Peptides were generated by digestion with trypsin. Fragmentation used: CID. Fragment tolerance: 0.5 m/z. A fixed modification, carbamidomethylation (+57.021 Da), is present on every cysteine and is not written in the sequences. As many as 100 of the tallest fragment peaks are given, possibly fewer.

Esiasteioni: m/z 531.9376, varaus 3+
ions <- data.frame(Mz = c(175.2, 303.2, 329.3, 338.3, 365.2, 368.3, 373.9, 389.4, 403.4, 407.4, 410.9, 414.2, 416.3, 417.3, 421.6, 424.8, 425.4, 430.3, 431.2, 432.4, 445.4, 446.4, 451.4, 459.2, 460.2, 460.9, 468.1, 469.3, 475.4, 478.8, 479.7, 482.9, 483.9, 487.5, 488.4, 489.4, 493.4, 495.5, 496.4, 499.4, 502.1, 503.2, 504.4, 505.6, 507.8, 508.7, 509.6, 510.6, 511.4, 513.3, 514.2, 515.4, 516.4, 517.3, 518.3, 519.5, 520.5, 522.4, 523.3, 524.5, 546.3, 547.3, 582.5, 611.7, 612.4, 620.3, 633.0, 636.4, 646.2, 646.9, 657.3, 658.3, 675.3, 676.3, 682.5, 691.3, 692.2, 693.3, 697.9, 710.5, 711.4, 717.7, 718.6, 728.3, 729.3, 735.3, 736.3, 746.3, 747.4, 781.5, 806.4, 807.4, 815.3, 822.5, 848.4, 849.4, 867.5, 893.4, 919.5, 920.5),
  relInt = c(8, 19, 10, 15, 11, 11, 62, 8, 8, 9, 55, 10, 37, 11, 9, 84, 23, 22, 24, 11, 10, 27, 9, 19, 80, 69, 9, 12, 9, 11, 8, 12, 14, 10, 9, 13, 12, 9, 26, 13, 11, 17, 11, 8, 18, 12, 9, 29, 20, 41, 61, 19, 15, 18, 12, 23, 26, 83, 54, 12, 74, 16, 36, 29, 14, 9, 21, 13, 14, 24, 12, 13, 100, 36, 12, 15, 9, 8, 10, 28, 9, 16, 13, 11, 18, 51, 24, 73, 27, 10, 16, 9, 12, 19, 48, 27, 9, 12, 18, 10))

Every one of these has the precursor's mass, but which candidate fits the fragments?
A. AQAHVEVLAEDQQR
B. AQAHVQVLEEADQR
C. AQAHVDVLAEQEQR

A, AQAHVEVLAEDQQR. b and y ions matched to peaks: 23 for A, 11 for B and 9 for C.

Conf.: secure, 99%
Interpreted peaks:
| m/z | ion |
|---|---|
| 303.2 | y2 |
| 368.3 | b7^2+ |
| 373.9 | y6^2+ |
| 414.2 | y3-NH3 |
| 424.8 | b8^2+ |
| 430.3 | y7^2+ |
| 431.2 | y3 |
| 460.2 | b9^2+ |
| 546.3 | y4 |
| 547.3 | y4 isotope |
| 582.5 | b11^2+ |
| 657.3 | y5-H2O |
| 658.3 | y5-NH3 |
| 675.3 | y5 |
| 676.3 | y5 isotope |
| 697.9 | y12^2+ |
| 710.5 | b13^2+ |
| 729.3 | y6-NH3 |
| 735.3 | b7 |
| 736.3 | b7 isotope |
| 746.3 | y6 |
| 747.4 | y6 isotope |
| 848.4 | b8 |
| 849.4 | b8 isotope |
| 919.5 | b9 |
| 920.5 | b9 isotope |